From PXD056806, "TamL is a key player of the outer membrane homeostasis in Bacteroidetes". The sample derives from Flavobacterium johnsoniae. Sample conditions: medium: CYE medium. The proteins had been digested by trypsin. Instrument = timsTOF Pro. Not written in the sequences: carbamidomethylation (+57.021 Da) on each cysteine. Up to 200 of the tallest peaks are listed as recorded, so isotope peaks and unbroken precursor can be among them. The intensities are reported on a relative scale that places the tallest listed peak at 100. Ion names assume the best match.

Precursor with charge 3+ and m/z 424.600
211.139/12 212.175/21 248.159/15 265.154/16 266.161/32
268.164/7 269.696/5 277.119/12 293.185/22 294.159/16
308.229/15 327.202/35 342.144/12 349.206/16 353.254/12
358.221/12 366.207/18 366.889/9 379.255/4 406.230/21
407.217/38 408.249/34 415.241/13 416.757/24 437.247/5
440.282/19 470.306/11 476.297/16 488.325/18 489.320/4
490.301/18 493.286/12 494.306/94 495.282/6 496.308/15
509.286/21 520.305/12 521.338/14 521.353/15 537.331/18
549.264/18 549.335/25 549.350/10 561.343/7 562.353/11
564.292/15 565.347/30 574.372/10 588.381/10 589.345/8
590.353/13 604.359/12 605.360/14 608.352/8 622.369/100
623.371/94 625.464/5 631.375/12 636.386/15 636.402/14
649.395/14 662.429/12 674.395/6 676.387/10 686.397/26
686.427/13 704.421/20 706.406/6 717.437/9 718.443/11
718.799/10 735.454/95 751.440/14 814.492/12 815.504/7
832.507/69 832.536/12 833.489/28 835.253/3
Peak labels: y2-H2O+ at 266.16 | internal PLG at 268.16 | b3+ at 327.20 | y8-NH3++ at 408.25 | y8++ at 416.76 | b4+ at 440.28 | y4-H2O+ at 476.30 | y4+ at 494.31 | y5+ at 565.35 | y6+ at 622.37 | y7+ at 735.45 | y8+ at 832.51
Interpretation: NLVIPLGAPLHK
ID confidence: high, 99%
Lower-ranked matches: -
Formula: C60H102N16O14
Backbone bonds with an ion: 6 of 11
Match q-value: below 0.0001
Neutral mass: 1270.778 Da
Order not shown by the fragments: N1-V3, P9-K12